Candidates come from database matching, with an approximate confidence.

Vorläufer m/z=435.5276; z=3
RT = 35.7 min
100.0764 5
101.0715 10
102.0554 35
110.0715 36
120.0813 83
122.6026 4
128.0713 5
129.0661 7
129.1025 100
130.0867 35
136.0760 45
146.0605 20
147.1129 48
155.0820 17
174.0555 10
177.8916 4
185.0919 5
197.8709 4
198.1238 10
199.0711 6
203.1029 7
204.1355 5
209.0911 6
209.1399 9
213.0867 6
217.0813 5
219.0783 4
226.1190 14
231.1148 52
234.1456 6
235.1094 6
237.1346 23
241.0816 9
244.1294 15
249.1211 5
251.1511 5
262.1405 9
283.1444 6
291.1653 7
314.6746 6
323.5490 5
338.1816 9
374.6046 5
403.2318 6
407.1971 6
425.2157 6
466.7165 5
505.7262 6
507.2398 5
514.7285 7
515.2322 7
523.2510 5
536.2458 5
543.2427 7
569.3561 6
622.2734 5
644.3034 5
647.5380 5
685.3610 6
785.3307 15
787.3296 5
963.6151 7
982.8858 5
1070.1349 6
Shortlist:
1) EFN(deam)KYDTDGSK (0.99)
Modified residues: deamidation on N3 | Molecular formula: C56H81N13O23 | Calculated mass: 1303.5568 Da | Mass error: +3.2 ppm | Explained intensity: 49% | Species: Homo sapiens | Precursor neutral mass: 1303.561 Da
Annotation: a1 = 102.0554, Imm-F = 120.0813, y1-H2O = 129.1025, y1-NH3 = 130.0867, Imm-Y = 136.0760, y1 = 147.1129, y2 = 234.1456, a2 = 249.1211, y3 = 291.1653, y9-H2O++ = 505.7262, y5 = 507.2398, y9++ = 514.7285, y9++ isotope = 515.2322, y6 = 622.2734, y7 = 785.3307

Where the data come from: Sample organism: Homo sapiens. Sample conditions: method: Q Exactive, LC-MS/MS. Proteins were proteolysed with trypsin. Fragmentation technique: HCD.